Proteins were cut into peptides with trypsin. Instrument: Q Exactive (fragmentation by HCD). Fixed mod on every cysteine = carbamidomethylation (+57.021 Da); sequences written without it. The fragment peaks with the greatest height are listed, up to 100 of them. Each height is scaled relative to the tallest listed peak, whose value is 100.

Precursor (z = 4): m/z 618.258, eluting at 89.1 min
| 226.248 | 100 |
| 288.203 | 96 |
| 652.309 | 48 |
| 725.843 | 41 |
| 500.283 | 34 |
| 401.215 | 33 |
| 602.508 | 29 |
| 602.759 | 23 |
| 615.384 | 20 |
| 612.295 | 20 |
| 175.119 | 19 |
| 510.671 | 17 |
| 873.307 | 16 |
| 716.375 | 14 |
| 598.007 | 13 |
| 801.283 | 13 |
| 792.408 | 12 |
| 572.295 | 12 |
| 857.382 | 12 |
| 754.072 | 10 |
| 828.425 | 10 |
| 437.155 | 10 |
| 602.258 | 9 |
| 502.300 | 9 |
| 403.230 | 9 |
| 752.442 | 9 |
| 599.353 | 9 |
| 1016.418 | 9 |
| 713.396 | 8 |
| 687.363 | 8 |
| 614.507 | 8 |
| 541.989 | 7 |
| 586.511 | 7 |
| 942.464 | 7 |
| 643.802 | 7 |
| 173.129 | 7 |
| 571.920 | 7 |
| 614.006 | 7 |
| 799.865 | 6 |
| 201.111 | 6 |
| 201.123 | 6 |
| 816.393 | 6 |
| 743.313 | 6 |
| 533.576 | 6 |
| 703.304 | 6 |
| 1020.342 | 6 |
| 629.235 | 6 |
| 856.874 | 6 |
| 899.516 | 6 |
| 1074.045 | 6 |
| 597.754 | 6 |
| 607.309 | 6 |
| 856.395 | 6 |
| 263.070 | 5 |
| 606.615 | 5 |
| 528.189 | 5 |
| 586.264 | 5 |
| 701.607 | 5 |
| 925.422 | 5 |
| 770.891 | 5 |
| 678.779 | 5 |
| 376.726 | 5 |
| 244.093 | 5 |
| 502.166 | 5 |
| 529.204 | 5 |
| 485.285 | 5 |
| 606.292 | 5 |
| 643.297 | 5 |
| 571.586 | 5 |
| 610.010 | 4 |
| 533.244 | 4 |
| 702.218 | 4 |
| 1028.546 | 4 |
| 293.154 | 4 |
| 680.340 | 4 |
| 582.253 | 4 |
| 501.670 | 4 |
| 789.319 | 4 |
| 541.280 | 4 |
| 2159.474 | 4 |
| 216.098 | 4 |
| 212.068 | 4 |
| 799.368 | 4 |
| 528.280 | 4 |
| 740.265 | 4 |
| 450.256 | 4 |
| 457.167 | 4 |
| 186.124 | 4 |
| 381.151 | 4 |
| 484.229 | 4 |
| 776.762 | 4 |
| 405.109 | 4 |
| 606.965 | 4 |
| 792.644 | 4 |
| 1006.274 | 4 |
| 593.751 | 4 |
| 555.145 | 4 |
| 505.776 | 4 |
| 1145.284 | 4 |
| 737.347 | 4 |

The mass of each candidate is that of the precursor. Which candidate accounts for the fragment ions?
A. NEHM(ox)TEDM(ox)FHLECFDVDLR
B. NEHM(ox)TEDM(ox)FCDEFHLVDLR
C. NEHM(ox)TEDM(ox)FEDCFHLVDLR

Answer: B (NEHM(ox)TEDM(ox)FCDEFHLVDLR). Series b and y, matched ions: 19 for A, 26 for B and 24 for C.

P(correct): 0.99
What each peak is:
y1 175.119
y2 288.203
y3 403.230
y4 502.300
y5 615.384
y6 752.442
y6 2+ 376.726
y7 899.516
y7 2+ 450.256
y8 1028.546
y9 2+ 572.295
y10 2+ 652.309
y11 2+ 725.843
y11 3+ 484.229
y12 2+ 799.368
y12 3+ 533.244
y13 2+ 856.874
y13 3+ 571.586
b2 244.093
b3 381.151
b4 528.189
b5 629.235
b7 873.307
b7 2+ 437.155
b8 1020.342
b8 2+ 510.671
y8-H2O 2+ 505.776
y10-H2O 2+ 643.297
y10-NH3 2+ 643.802
b6-H2O 740.265
b8-H2O 2+ 501.670
b8-NH3 2+ 502.166
a2 216.098
p-CH4SO 4+ 602.258
p-NH3 4+ 614.006
internal DM(ox) 263.070
internal CDE 405.109
internal DEFH 529.204
y12 3+ M+1 533.576
y13 3+ M+1 571.920
y12 2+ M+1 799.865
y13 2+ M+1 857.382